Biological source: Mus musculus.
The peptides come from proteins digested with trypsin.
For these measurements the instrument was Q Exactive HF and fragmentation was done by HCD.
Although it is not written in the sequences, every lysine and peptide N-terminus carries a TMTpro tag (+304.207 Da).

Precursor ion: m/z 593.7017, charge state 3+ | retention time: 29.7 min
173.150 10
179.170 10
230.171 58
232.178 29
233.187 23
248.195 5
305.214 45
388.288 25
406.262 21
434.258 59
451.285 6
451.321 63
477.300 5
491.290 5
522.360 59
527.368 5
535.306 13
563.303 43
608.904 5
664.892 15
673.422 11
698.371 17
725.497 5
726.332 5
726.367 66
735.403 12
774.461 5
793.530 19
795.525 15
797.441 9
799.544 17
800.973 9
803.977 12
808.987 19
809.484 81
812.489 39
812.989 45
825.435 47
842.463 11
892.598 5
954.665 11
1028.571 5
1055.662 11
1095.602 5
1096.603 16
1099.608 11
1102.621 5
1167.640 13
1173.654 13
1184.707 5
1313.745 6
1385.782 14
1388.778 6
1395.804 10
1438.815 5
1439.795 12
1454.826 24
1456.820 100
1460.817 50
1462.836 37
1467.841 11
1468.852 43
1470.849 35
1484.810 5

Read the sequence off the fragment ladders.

Converting the precursor at m/z 593.7017 (3+) to neutral mass gives 1778.083 Da.

y series from the C-terminal end, starting value H2O + H+ (19.018):
y1 451.321: +432.303 = K(+304.21)
y2 522.360: +71.039 = A
y3 954.665: +432.305 = K(+304.21)
The gap from the last y ion to the whole peptide (MH+) is 824.43, which corresponds to an unresolved gap

b series read N-terminus first; origin at a proton (1.007):
b1 434.258: +433.251 = E with the terminal +304.21
b2 563.303: +129.045 = E
b3 726.367: +163.064 = Y
b4 825.435: +99.068 = V
Beyond the last b ion, up to the whole peptide (MH+, less water): 935.64 = an unresolved gap

The peptide that matches is EEYVKAK, with a calculated mass of 1778.076 Da.

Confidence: 0.99
Peak identities: 451.321 = y1, 522.360 = y2, 954.665 = y3, 527.368 = y4^2, 608.904 = y5^2, 673.422 = y6^2, 434.258 = b1, 563.303 = b2, 726.367 = b3, 825.435 = b4, 664.892 = b6^2, 406.262 = a1, 535.306 = a2, 698.371 = a3, 797.441 = a4, 305.214 = tag ion